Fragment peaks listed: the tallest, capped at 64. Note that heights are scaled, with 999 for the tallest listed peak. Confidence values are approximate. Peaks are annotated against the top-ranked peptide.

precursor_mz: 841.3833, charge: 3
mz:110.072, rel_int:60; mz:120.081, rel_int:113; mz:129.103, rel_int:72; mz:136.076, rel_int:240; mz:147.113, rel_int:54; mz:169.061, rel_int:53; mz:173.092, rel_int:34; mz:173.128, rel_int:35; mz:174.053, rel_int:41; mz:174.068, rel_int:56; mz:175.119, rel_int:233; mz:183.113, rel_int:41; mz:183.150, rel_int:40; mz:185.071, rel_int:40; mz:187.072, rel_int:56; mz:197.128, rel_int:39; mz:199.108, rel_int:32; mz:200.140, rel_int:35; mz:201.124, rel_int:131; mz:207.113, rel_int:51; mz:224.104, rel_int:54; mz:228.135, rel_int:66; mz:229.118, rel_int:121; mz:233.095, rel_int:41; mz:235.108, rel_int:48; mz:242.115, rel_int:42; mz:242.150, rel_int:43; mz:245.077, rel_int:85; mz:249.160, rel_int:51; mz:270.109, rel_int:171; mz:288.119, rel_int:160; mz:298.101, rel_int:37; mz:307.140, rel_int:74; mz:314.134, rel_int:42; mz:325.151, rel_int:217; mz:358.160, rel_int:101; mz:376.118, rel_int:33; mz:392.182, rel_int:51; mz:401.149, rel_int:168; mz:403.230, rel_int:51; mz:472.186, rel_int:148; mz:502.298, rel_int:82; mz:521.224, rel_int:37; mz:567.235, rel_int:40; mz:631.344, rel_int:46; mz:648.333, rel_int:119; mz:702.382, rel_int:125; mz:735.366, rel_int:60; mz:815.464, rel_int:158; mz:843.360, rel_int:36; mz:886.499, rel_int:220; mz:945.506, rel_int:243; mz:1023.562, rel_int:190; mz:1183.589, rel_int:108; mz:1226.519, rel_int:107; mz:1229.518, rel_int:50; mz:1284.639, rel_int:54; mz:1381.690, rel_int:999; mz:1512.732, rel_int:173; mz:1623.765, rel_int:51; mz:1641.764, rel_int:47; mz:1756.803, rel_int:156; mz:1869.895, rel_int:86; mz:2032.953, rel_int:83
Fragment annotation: H immonium 110.072, Y immonium 136.076, b2-H2O 169.061, y1 175.119, b2 187.072, int. PT 199.108, int. LD-CO 201.124, int. AY-CO 207.113, int. LD 229.118, int. TM 233.095, int. AY 235.108, int. DE 245.077, b3-H2O 270.109, b3 288.119, int. LDE 358.160, int. DEM 376.118, int. YLD 392.182, b4-H2O 401.149, y3 403.230, b5-H2O 472.186, y4 502.298, int. YLDE 521.224, int. PTC(+57.02)HA 567.235, y5 631.344, y6 702.382, y7 815.464, y8 886.499, y9 1023.562, y10 1183.589, y11 1284.639, y12 1381.690, y13 1512.732, y14-H2O 1623.765, y14 1641.764, y15 1756.803, y16 1869.895, y17 2032.953
Leading candidate: EGTMAYLDEMPTC(+57.02)HALAEVLDR (confidence 99%)
Formula: C106H168N28O37S3 | Monoisotopic mass: 2521.1287 Da | Mass error: -0.3 ppm | Explained intensity: 72% | Measured neutral mass: 2521.128 Da

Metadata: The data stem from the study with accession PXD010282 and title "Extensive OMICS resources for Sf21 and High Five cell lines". Organisms in this study: Spodoptera frugiperda and Trichoplusia ni. Conditions of this sample: strain: Sf21; material: cells; extract: tryptic peptides, high pH reversed-phase prefractionated; method: MaxQuant Andromeda peak list, HCD FTMS. The digestion used trypsin. Processing: isotope clusters collapsed and converted to charge 1; other peaks left as measured.